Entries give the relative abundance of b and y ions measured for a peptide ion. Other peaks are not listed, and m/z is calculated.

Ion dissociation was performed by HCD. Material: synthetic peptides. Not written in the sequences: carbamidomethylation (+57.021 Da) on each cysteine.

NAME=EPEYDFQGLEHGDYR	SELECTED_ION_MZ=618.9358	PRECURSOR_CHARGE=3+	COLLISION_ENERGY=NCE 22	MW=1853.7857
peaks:
m/z 324.148 (2.0) y5²⁺
m/z 338.182 (19.0) y2
m/z 388.670 (3.0) y6²⁺
m/z 445.212 (3.0) y7²⁺
m/z 473.723 (37.0) y8²⁺
m/z 510.231 (2.0) y4
m/z 537.752 (20.0) y9²⁺
m/z 611.286 (62.0) y10²⁺
m/z 647.290 (3.0) y5
m/z 668.799 (100.0) y11²⁺
m/z 750.331 (58.0) y12²⁺
m/z 759.313 (2.0) b13²⁺
m/z 776.332 (2.0) y6
m/z 814.852 (35.0) y13²⁺
m/z 946.438 (3.0) y8

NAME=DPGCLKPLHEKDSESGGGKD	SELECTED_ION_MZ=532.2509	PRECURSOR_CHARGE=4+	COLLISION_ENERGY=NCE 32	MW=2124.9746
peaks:
m/z 134.045 (33.0) y1
m/z 188.595 (6.0) y4²⁺
m/z 213.087 (46.0) b2
m/z 217.106 (13.0) y5²⁺
m/z 260.622 (41.0) y6²⁺
m/z 262.140 (19.0) y2
m/z 270.108 (21.0) b3
m/z 319.161 (18.0) y3
m/z 336.163 (2.0) b6²⁺
m/z 368.659 (2.0) y8²⁺
m/z 376.183 (39.0) y4
m/z 384.689 (3.0) b7²⁺
m/z 415.850 (19.0) y12³⁺
m/z 425.889 (6.0) b11³⁺
m/z 430.139 (18.0) b4
m/z 433.204 (88.0) y5
m/z 441.231 (5.0) b8²⁺
m/z 453.544 (2.0) y13³⁺
m/z 464.231 (2.0) b12³⁺
m/z 485.895 (47.0) y14³⁺
m/z 490.220 (12.0) y10²⁺
m/z 493.242 (3.0) b13³⁺
m/z 509.761 (4.0) b9²⁺
m/z 520.236 (100.0) y6
m/z 528.594 (14.0) y15³⁺
m/z 536.256 (6.0) b14³⁺
m/z 543.223 (13.0) b5
m/z 554.741 (15.0) y11²⁺
m/z 565.267 (7.0) b15³⁺
m/z 566.288 (15.0) y16³⁺
m/z 574.282 (2.0) b10²⁺
m/z 584.274 (8.0) b16³⁺
m/z 603.281 (2.0) b17³⁺
m/z 619.632 (27.0) y17³⁺
m/z 622.288 (3.0) b18³⁺
m/z 623.271 (35.0) y12²⁺
m/z 638.329 (8.0) b11²⁺
m/z 638.639 (99.0) y18³⁺
m/z 649.279 (5.0) y7
m/z 664.986 (3.0) b19³⁺
m/z 670.990 (14.0) y19³⁺
m/z 671.318 (22.0) b6
m/z 679.813 (6.0) y13²⁺
m/z 695.843 (2.0) b12²⁺
m/z 728.339 (41.0) y14²⁺
m/z 736.311 (7.0) y8
m/z 739.359 (2.0) b13²⁺
m/z 792.387 (7.0) y15²⁺
m/z 803.880 (3.0) b14²⁺
m/z 847.396 (2.0) b15²⁺
m/z 848.929 (4.0) y16²⁺
m/z 851.338 (8.0) y9
m/z 875.907 (4.0) b16²⁺
m/z 979.433 (4.0) y10
m/z 1108.475 (3.0) y11

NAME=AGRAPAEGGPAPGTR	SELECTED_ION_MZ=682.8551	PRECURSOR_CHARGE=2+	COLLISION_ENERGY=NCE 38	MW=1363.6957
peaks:
m/z 129.066 (7.0) b2
m/z 175.119 (36.0) y1
m/z 285.167 (58.0) b3
m/z 356.204 (18.0) b4
m/z 384.193 (4.0) b9²⁺
m/z 430.241 (31.0) y4
m/z 432.720 (6.0) b10²⁺
m/z 468.238 (5.0) b11²⁺
m/z 501.278 (5.0) y5
m/z 505.257 (22.0) y11²⁺
m/z 540.775 (4.0) y12²⁺
m/z 598.331 (13.0) y6
m/z 653.337 (36.0) b7
m/z 655.352 (11.0) y7
m/z 710.358 (6.0) b8
m/z 712.374 (64.0) y8
m/z 767.379 (30.0) b9
m/z 841.416 (24.0) y9
m/z 912.453 (18.0) y10
m/z 935.469 (56.0) b11
m/z 1009.506 (100.0) y11
m/z 1080.543 (45.0) y12
m/z 1089.544 (5.0) b13
m/z 1190.591 (5.0) b14

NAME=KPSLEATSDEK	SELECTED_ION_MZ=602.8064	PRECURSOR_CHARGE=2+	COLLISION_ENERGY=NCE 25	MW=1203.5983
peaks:
m/z 147.113 (28.3) y1
m/z 226.155 (30.4) b2
m/z 276.155 (76.1) y2
m/z 426.271 (6.5) b4
m/z 478.214 (6.5) y4
m/z 529.754 (6.5) b10²⁺
m/z 538.759 (67.4) y10²⁺
m/z 555.314 (8.7) b5
m/z 579.262 (6.5) y5
m/z 626.351 (6.5) b6
m/z 650.299 (10.9) y6
m/z 727.398 (4.3) b7
m/z 779.342 (13.0) y7
m/z 892.426 (8.7) y8
m/z 929.457 (100.0) b9
m/z 979.458 (45.7) y9
m/z 1058.500 (34.8) b10
m/z 1076.511 (80.4) y10